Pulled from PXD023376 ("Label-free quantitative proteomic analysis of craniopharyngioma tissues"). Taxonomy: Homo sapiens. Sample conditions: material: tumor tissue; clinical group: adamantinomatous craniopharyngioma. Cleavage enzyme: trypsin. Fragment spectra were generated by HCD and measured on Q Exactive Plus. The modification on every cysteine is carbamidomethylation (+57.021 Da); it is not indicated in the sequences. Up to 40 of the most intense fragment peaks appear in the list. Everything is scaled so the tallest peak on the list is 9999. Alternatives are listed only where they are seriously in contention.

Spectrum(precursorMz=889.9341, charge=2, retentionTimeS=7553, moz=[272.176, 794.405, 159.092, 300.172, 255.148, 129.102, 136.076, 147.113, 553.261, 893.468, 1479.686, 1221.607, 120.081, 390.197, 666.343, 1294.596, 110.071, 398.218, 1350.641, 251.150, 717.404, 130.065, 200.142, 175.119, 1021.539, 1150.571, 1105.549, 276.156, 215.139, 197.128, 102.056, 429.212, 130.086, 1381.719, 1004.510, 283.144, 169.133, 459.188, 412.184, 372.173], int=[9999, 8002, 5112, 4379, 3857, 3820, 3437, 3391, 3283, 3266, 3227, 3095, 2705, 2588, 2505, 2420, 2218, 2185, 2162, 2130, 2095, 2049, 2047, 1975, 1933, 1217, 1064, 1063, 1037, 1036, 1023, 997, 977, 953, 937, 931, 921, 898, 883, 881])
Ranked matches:
1. WLEEAEQVGALYNEK (high)
Modifications: none; Molecular formula: C80H119N19O27; Theoretical neutral mass: 1777.8523 Da; Intensity explained: 68%; Cleavages seen: 12 of 14; Protein match: Pituitary-specific positive transcription factor 1 (POU1F1, P28069); Location: 193-207; Precursor neutral mass: 1777.854 Da
Labelled peaks:
| m/z | ion |
|---|---|
| 147.113 | y1 +K |
| 276.156 | y2 +E |
| 390.197 | y3 +N |
| 553.261 | y4 +Y |
| 666.343 | y5 +L |
| 794.405 | y7 +GA |
| 893.468 | y8 +V |
| 1021.539 | y9 +Q |
| 1150.571 | y10 +E |
| 1221.607 | y11 +A |
| 1350.641 | y12 +E |
| 1479.686 | y13 +E |
| 300.172 | b2 +WL |
| 429.212 | b3 +E |
| 129.102 | y1-H2O |
| 130.086 | y1-NH3 |
| 1004.510 | y9-NH3 |
| 272.176 | a2 |
| 372.173 | int LEE |
| 102.056 | E immonium |
| 136.076 | Y immonium |
| 159.092 | W immonium |